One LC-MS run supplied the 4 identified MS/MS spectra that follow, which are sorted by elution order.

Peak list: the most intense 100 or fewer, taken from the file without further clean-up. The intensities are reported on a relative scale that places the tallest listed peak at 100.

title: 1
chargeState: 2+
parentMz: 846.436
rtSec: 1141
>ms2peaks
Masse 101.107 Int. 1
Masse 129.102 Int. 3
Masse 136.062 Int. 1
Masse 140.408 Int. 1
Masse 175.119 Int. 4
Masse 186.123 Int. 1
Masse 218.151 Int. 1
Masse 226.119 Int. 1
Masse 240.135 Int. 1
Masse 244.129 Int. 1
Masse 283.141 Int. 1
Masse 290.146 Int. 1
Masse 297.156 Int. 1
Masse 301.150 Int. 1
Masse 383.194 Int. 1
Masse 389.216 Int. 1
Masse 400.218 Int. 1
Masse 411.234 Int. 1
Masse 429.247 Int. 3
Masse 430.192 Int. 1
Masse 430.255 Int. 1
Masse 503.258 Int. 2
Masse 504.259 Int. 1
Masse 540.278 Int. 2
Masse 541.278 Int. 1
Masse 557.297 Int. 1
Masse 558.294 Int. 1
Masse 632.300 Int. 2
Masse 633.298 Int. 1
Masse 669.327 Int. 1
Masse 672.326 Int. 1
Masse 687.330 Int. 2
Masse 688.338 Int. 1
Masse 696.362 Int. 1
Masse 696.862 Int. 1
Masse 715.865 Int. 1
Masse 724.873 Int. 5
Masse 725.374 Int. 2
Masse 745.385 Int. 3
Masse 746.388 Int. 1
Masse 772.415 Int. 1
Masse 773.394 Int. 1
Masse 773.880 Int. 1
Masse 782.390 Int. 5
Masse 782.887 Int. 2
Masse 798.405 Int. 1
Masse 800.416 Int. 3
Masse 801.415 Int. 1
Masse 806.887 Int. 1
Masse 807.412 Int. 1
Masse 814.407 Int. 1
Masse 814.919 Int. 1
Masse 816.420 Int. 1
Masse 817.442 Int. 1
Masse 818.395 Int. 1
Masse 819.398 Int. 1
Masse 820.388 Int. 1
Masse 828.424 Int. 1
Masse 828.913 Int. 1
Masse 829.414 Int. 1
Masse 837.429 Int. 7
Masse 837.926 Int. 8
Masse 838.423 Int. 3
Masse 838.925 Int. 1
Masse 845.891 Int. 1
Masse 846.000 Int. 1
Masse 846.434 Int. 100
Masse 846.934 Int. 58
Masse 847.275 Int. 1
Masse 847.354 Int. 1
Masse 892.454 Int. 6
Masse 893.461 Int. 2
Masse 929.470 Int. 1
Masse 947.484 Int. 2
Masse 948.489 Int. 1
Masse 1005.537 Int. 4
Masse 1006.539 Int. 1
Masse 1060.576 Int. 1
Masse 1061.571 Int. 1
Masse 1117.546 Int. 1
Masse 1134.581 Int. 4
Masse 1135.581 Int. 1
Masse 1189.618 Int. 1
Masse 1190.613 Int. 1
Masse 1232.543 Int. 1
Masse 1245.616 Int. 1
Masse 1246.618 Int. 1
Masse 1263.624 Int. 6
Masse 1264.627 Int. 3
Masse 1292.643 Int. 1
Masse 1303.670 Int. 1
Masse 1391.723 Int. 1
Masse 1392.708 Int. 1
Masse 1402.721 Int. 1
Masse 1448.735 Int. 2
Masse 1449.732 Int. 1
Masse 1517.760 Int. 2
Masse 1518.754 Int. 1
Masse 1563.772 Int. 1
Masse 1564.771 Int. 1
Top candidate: KDGKEELFLENVDR
Confidence: near certain
Annotation:
m/z 175.119: y(1)
m/z 290.146: y(2)
m/z 389.216: y(3)
m/z 503.258: y(4)
m/z 632.300: y(5)
m/z 745.385: y(6)
m/z 892.454: y(7)
m/z 1005.537: y(8)
m/z 1134.581: y(9)
m/z 1263.624: y(10)
m/z 1391.723: y(11)
m/z 696.362: y(11)²⁺
m/z 1448.735: y(12)
m/z 724.873: y(12)²⁺
m/z 1563.772: y(13)
m/z 782.390: y(13)²⁺
m/z 244.129: b(2)
m/z 301.150: b(3)
m/z 429.247: b(4)
m/z 558.294: b(5)
m/z 687.330: b(6)
m/z 800.416: b(7)
m/z 947.484: b(8)
m/z 1060.576: b(9)
m/z 1189.618: b(10)
m/z 1402.721: b(12)
m/z 1517.760: b(13)
m/z 1117.546: y(9)-NH3
m/z 1245.616: y(10)-H2O
m/z 715.865: y(12)-H2O²⁺
m/z 773.880: y(13)-NH3²⁺
m/z 226.119: b(2)-H2O
m/z 283.141: b(3)-H2O
m/z 411.234: b(4)-H2O
m/z 540.278: b(5)-H2O
m/z 669.327: b(6)-H2O
m/z 929.470: b(8)-H2O
m/z 101.107: a(1)
m/z 837.429: p-H2O²⁺
m/z 837.926: p-NH3²⁺
m/z 846.434: p²⁺
m/z 186.123: internal GK
m/z 430.192: internal DGKE
m/z 430.255: b(4) iso1
m/z 504.259: y(4) iso1
m/z 541.278: b(5)-H2O iso1
m/z 633.298: y(5) iso1
m/z 688.338: b(6) iso1
m/z 696.862: y(11)²⁺ iso1
m/z 725.374: y(12)²⁺ iso1
m/z 746.388: y(6) iso1
m/z 782.887: y(13)²⁺ iso1
m/z 801.415: b(7) iso1
m/z 838.423: p-NH3²⁺ iso1
m/z 838.925: p-NH3²⁺ iso2
m/z 846.934: p²⁺ iso1
m/z 893.461: y(7) iso1
m/z 948.489: b(8) iso1
m/z 1006.539: y(8) iso1
m/z 1061.571: b(9) iso1
m/z 1135.581: y(9) iso1
m/z 1190.613: b(10) iso1
m/z 1246.618: y(10)-H2O iso1
m/z 1264.627: y(10) iso1
m/z 1449.732: y(12) iso1
m/z 1518.754: b(13) iso1
m/z 1564.771: y(13) iso1

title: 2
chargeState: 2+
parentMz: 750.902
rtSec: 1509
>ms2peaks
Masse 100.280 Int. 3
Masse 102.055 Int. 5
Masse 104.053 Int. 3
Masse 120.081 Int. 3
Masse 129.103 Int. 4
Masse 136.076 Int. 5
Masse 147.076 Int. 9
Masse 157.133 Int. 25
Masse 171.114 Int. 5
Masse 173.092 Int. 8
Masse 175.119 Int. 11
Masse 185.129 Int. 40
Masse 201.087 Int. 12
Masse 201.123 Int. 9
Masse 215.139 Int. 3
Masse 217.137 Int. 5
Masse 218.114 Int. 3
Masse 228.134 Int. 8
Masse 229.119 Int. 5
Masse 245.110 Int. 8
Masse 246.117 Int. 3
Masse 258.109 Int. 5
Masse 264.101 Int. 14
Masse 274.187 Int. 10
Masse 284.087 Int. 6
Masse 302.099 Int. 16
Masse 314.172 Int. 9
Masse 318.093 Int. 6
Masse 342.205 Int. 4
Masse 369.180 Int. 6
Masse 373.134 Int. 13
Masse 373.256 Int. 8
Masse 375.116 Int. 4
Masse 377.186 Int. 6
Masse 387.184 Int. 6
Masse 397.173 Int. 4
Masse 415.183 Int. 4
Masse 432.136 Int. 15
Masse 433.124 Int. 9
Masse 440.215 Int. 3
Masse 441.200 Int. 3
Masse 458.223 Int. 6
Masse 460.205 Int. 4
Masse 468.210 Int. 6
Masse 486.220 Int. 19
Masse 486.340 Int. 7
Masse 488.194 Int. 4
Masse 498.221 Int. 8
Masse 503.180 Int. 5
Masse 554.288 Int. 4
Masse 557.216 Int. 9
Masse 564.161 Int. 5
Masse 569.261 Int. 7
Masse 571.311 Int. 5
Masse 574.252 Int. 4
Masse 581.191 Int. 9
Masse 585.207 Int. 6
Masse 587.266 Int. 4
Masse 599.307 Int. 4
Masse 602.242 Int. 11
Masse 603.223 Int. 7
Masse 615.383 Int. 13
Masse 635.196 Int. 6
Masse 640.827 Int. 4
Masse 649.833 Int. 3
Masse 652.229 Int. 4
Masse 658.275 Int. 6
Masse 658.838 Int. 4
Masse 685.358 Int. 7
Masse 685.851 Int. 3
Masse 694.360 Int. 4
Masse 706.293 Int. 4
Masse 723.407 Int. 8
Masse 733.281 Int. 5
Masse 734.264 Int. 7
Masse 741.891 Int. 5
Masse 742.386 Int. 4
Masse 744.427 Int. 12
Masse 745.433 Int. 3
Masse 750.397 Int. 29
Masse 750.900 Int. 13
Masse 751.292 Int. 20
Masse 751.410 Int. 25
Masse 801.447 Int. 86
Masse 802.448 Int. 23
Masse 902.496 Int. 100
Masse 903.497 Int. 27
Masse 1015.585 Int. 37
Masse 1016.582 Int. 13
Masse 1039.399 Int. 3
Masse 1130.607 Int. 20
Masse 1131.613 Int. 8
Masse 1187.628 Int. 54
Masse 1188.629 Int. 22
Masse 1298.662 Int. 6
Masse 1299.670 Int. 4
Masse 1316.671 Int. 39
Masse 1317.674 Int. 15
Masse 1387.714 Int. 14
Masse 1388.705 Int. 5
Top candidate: IAEGDLTGEELVVR
Confidence: near certain
Annotation:
m/z 175.119: y(1)
m/z 274.187: y(2)
m/z 373.256: y(3)
m/z 486.340: y(4)
m/z 615.383: y(5)
m/z 744.427: y(6)
m/z 801.447: y(7)
m/z 902.496: y(8)
m/z 1015.585: y(9)
m/z 1130.607: y(10)
m/z 1187.628: y(11)
m/z 1316.671: y(12)
m/z 658.838: y(12)²⁺
m/z 1387.714: y(13)
m/z 694.360: y(13)²⁺
m/z 185.129: b(2)
m/z 314.172: b(3)
m/z 486.220: b(5)
m/z 599.307: b(6)
m/z 1298.662: y(12)-H2O
m/z 649.833: y(12)-H2O²⁺
m/z 685.358: y(13)-H2O²⁺
m/z 685.851: y(13)-NH3²⁺
m/z 468.210: b(5)-H2O
m/z 157.133: a(2)
m/z 458.223: a(5)
m/z 571.311: a(6)
m/z 741.891: p-H2O²⁺
m/z 750.900: p²⁺
m/z 173.092: internal AE-CO
m/z 201.087: internal AE
m/z 201.123: internal DL-CO
m/z 215.139: internal LT
m/z 229.119: internal DL
m/z 258.109: internal AEG
m/z 284.087: internal EGD-H2O
m/z 302.099: internal EGD
m/z 342.205: internal ELV
m/z 373.134: internal AEGD
m/z 415.183: internal EGDL
m/z 102.055: immonium E
m/z 742.386: p-H2O²⁺ iso1
m/z 745.433: y(6) iso1
m/z 802.448: y(7) iso1
m/z 903.497: y(8) iso1
m/z 1016.582: y(9) iso1
m/z 1131.613: y(10) iso1
m/z 1188.629: y(11) iso1
m/z 1299.670: y(12)-H2O iso1
m/z 1317.674: y(12) iso1

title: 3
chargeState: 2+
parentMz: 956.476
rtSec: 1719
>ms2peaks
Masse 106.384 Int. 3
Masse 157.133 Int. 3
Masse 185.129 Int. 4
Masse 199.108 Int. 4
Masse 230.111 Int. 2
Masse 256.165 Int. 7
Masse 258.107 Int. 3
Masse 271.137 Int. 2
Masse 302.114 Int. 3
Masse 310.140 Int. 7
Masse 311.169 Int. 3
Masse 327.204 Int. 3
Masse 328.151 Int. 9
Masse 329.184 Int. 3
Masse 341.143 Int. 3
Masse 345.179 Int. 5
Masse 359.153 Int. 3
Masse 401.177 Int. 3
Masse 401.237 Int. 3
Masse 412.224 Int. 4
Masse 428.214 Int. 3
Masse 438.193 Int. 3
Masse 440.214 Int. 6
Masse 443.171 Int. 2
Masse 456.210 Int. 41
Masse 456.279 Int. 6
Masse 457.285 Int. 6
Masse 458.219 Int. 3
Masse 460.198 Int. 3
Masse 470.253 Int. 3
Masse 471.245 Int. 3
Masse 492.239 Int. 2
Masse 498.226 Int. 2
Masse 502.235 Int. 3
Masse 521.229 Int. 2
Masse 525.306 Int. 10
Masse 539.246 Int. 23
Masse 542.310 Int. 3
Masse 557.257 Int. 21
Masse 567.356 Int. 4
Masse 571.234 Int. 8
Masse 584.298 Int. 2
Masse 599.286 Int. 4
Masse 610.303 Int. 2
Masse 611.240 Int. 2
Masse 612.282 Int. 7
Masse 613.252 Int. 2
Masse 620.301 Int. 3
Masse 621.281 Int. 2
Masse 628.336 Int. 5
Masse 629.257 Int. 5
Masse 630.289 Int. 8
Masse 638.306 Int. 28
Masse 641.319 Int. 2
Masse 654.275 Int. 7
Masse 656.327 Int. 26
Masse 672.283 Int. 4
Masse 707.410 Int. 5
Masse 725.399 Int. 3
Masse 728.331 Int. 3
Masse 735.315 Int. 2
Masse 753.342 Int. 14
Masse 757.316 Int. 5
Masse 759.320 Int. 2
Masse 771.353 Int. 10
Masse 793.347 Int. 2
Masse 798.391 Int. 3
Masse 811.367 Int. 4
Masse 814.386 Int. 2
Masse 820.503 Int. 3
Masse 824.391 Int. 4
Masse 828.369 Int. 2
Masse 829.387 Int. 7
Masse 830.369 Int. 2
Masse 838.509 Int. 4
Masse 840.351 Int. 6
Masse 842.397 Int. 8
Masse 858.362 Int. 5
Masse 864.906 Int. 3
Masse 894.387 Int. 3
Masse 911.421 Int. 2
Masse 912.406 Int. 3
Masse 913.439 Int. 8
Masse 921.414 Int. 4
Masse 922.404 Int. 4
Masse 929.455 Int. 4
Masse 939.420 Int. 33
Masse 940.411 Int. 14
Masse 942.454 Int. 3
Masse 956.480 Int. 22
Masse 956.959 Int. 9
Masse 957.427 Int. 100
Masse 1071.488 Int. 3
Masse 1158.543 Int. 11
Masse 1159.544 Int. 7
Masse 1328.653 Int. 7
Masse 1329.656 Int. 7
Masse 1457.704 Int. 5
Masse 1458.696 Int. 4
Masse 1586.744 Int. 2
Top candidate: ALAAQEGISELTEEHWK
Confidence: near certain
Annotation:
m/z 470.253: y(3)
m/z 599.286: y(4)
m/z 728.331: y(5)
m/z 829.387: y(6)
m/z 942.454: y(7)
m/z 1158.543: y(9)
m/z 1328.653: y(11)
m/z 1457.704: y(12)
m/z 185.129: b(2)
m/z 256.165: b(3)
m/z 327.204: b(4)
m/z 584.298: b(6)
m/z 641.319: b(7)
m/z 811.367: y(6)-H2O
m/z 656.327: y(11)-NH3²⁺
m/z 157.133: a(2)
m/z 956.480: p²⁺
m/z 1159.544: y(9) iso1
m/z 1329.656: y(11) iso1
m/z 1458.696: y(12) iso1

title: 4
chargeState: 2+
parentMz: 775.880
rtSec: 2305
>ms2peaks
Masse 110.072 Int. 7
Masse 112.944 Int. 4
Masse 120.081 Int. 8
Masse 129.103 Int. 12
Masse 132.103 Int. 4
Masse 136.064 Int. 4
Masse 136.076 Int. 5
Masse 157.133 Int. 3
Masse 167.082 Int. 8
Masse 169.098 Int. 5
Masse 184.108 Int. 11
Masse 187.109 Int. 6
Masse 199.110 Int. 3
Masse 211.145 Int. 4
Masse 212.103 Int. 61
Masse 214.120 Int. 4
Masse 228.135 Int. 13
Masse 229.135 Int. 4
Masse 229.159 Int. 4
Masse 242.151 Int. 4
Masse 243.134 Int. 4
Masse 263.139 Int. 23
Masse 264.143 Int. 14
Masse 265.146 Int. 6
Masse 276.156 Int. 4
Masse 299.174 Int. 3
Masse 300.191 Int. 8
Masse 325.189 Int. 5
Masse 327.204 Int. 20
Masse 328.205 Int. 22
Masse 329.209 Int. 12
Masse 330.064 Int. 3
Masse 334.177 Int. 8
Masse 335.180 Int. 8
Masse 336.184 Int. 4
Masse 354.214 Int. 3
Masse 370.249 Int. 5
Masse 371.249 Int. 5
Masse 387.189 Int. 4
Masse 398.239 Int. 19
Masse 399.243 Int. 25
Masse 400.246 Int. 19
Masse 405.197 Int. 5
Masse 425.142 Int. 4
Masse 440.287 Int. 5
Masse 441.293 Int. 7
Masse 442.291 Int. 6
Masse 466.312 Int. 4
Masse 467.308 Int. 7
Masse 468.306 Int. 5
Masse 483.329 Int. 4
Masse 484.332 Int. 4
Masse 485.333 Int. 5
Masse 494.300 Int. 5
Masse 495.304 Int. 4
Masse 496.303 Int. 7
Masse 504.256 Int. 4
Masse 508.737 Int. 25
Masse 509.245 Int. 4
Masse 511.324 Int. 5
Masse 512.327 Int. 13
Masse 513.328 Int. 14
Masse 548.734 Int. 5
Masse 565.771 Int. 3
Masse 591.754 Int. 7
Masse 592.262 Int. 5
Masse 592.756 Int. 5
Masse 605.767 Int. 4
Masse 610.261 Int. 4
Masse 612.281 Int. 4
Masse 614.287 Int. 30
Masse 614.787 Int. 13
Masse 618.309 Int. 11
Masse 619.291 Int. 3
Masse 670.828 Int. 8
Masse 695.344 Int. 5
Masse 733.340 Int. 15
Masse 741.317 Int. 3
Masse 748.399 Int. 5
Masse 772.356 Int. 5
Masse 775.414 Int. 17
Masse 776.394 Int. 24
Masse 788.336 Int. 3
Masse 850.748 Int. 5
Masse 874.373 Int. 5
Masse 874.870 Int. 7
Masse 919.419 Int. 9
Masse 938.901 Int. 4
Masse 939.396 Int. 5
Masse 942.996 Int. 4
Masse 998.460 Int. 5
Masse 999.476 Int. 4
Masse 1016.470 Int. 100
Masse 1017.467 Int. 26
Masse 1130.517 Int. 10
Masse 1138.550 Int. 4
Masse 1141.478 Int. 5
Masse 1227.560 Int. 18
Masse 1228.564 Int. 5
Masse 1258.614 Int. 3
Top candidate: (pyro)-QVLPNPWDNVEEK
Confidence: near certain
Annotation:
m/z 276.156: y(2)
m/z 405.197: y(3)
m/z 618.309: y(5)
m/z 733.340: y(6)
m/z 919.419: y(7)
m/z 1016.470: y(8)
m/z 508.737: y(8)²⁺
m/z 1130.517: y(9)
m/z 565.771: y(9)²⁺
m/z 1227.560: y(10)
m/z 614.287: y(10)²⁺
m/z 670.828: y(11)²⁺
m/z 129.103: y(1)-H2O
m/z 387.189: y(3)-H2O
m/z 998.460: y(8)-H2O
m/z 605.767: y(10)-NH3²⁺
m/z 325.189: internal LPN
m/z 610.261: internal PNPWD
m/z 612.281: internal PWDNV
m/z 741.317: internal PWDNVE
m/z 614.787: y(10)²⁺ iso1
m/z 1017.467: y(8) iso1
m/z 1228.564: y(10) iso1

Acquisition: The sample: organism: Desulfofundulus kuznetsovii; strain: TPOSR; material: cells; genotype: wild type; treatment: electron donor: lactate (control); dose: 20 mM; time: mid-exponential phase; setting: 55 °C. The proteins had been digested by trypsin. The peptide ions were fragmented by HCD; the mass spectrometer was Orbitrap Exploris 480.